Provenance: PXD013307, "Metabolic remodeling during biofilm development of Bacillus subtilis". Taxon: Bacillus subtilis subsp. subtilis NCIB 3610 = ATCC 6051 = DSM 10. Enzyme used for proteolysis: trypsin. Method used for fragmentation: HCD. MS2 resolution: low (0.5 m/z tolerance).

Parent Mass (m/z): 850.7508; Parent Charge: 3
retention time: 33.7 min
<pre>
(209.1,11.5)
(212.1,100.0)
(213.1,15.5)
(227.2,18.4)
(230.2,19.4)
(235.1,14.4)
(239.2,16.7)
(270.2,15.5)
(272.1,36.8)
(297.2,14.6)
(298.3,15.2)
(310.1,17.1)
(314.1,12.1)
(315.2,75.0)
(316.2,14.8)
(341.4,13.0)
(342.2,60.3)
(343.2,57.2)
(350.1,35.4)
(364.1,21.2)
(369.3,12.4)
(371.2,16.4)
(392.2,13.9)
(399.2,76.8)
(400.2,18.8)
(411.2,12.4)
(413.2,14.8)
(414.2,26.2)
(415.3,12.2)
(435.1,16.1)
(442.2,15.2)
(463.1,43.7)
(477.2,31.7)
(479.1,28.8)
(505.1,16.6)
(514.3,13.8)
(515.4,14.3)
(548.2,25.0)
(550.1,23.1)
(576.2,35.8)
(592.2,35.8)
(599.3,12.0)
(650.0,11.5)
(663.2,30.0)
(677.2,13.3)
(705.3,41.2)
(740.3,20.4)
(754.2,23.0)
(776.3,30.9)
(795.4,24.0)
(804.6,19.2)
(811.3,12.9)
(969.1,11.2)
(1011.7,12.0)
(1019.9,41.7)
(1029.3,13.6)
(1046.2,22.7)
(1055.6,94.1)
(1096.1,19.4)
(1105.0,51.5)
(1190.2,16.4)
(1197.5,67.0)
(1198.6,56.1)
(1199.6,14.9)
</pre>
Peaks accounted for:
mz,ion
212.1,b3-H2O
399.2,y3
1197.5,y11
1198.6,y11 iso1
1105.0,y21++
1019.9,y19++
795.4,y7
754.2,y14++
230.2,b3
804.6,y15++
400.2,y3 iso1
442.2,b5
515.4,y9++
514.3,y4
1029.3,y9
599.3,y11++
650.0,y12++
969.1,y18++
Best hit: ATGLVATSEITHATPASFGSHDHSR
Estimated confidence: 0.99
Mods: none
Calculated mass: 2549.2259 Da
Error: +1.8 ppm
Share of listed intensity explained: 34%
Backbone bonds with an ion: 13 of 24
Neutral mass: 2549.231 Da
Order not shown by the fragments: A1-G3, S8-I10, H12-A13, P15-A16, S17-F18, G19-H21, H23-R25